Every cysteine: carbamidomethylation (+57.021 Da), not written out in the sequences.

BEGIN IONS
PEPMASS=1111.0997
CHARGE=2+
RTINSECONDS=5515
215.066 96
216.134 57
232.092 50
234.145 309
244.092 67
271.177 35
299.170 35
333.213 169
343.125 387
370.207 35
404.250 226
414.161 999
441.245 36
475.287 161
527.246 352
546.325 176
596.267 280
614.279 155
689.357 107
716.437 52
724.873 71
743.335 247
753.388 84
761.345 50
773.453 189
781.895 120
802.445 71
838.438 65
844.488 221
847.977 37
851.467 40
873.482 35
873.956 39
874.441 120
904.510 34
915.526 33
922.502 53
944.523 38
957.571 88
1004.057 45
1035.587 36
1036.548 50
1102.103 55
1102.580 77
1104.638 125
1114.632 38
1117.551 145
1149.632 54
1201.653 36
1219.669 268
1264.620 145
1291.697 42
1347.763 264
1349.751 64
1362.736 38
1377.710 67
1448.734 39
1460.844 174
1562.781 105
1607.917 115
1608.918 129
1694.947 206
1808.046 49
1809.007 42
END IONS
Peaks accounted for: b_4 (414.161); b_3 (343.125); b_5 (527.246); y_2 (234.145); b_6-H2O (596.267); y_13 (1219.669); y_14 (1347.763); b_7-H2O (743.335); y_4 (404.250); y_10 (844.488); y_17 (1694.947); y_9 (773.453); y_6 (546.325); y_15 (1460.844); y_3 (333.213); y_5 (475.287); b_6 (614.279); b_11 (1264.620); b_10 (1117.551); y_16 13C (1608.918); y_12 (1104.638); b_15²⁺ (781.895); y_16 (1607.917); b_12²⁺ (689.357); b_15 (1562.781); b_2 (215.066); y_11 (957.571); b_14²⁺ (753.388); precursor-NH3²⁺ (1102.580); b_13²⁺ (724.873); internal DQ (244.092); b_12 (1377.710); b_16²⁺ (838.438); y_2-H2O (216.134); b_7 (761.345); y_18 (1808.046); y_20²⁺ (1004.057); b_13 (1448.734); b_17²⁺ (873.956); y_17²⁺ (847.977); y_13-H2O (1201.653); internal LAGG (299.170); y_18²⁺ (904.510)
Suggested sequence: [Acetyl]-GDQALSFLKDFLAGGIAAAVSK 0.99
Formula: C101H161N25O31
Calculated mass: 2220.1790 Da
Mass error: +2.6 ppm
Bond coverage: 19 of 21
Organism: Mus musculus
Measured neutral mass: 2220.185 Da
Residues whose order the peaks leave open: G1-D2, S21-K22

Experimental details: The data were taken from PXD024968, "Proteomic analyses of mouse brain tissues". The analysed material came from Mus musculus. Digestion enzyme: trypsin. How were the spectra acquired? On Q Exactive HF, using HCD.